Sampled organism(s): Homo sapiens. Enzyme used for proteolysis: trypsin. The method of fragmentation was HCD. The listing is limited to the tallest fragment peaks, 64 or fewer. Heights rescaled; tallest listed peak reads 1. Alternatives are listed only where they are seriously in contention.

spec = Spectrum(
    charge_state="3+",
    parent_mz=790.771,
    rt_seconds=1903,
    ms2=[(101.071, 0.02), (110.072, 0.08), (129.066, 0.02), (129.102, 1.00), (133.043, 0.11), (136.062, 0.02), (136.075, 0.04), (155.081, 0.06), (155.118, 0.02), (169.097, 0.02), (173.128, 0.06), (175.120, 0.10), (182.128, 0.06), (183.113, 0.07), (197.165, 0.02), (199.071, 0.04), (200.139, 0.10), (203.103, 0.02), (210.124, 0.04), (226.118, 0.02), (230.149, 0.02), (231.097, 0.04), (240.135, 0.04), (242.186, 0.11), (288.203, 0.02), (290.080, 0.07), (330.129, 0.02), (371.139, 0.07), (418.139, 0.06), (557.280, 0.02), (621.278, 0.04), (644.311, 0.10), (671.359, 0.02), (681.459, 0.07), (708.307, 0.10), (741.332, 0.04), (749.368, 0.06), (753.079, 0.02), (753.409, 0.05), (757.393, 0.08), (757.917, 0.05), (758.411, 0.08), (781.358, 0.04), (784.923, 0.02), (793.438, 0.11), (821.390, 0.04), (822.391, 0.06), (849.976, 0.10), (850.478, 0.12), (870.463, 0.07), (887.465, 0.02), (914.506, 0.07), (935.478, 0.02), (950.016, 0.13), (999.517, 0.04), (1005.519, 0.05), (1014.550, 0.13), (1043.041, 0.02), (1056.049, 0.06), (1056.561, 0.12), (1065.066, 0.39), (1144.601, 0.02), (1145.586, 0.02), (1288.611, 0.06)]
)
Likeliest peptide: LKTEAEIALKEKEAENERLR
Confidence: 99%
Mods: none | Calculated mass: 2369.2914 Da | Matched intensity: 37% | Bond coverage: 12 of 19 | Precursor neutral mass: 2369.291 Da
Interpreted peaks:
y1	175.120
b2	242.186
y2	288.203
EAE internal	330.129
y19(3+)	753.079
y19(3+)+i	753.409
y12(2+)	757.917
y12(2+)+i	758.411
y13-NH3(2+)	784.923
y13(2+)	793.438
y14(2+)	849.976
y14(2+)+i	850.478
y7	887.465
y15(2+)	914.506
y16(2+)	950.016
y17-H2O(2+)	1005.519
y17(2+)	1014.550
y18-H2O(2+)	1056.049
y18-NH3(2+)	1056.561
y18(2+)	1065.066
y9	1144.601